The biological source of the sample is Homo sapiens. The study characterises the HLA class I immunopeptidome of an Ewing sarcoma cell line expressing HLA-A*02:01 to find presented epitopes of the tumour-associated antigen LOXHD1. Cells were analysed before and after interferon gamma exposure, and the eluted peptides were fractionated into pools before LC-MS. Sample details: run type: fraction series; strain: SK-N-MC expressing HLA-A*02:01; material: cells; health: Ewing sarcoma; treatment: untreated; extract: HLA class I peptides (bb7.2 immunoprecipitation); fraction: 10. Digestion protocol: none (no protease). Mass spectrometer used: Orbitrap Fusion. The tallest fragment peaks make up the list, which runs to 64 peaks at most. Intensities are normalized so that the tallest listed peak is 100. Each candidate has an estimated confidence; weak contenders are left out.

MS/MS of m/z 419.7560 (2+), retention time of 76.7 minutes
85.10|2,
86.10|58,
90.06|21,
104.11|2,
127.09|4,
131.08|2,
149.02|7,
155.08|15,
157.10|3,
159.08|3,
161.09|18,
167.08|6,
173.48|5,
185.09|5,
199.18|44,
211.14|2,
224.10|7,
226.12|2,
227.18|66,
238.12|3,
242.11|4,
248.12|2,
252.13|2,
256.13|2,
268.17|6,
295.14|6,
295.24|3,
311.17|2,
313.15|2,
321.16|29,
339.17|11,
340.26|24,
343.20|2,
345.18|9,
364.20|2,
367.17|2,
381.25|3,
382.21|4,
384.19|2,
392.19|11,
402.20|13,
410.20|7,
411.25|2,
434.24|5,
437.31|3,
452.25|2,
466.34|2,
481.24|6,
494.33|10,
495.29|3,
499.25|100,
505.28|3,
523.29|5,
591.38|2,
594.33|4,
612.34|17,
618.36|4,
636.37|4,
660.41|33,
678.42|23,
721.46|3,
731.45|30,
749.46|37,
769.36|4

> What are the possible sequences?
LLLPGPSAA
ID confidence: very strong, 99%

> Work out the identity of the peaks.
mz,ion
86.10,immonium L/I
90.06,y1
127.09,internal-PG-CO
131.08,internal-SA-CO
155.08,internal-PG
157.10,internal-PS-CO
159.08,internal-SA
161.09,y2
167.08,internal-PS-H2O
185.09,internal-PS
199.18,a2
211.14,internal-LP
224.10,internal-GPS-H2O
227.18,b2
238.12,internal-PSA-H2O
242.11,internal-GPS
248.12,y3
252.13,internal-PGP
256.13,internal-PSA
268.17,internal-LPG
313.15,internal-GPSA
339.17,internal-PGPS
340.26,b3
345.18,y4
381.25,internal-LLPG
384.19,y5-H2O
402.20,y5
410.20,internal-PGPSA
437.31,b4
466.34,a5
481.24,y6-H2O
494.33,b5
499.25,y6
594.33,y7-H2O
612.34,y7
660.41,b7-H2O
678.42,b7
721.46,a8
731.45,b8-H2O
749.46,b8

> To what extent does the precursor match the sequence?
The m/z calculates to 419.7553, so the error is +1.7 ppm.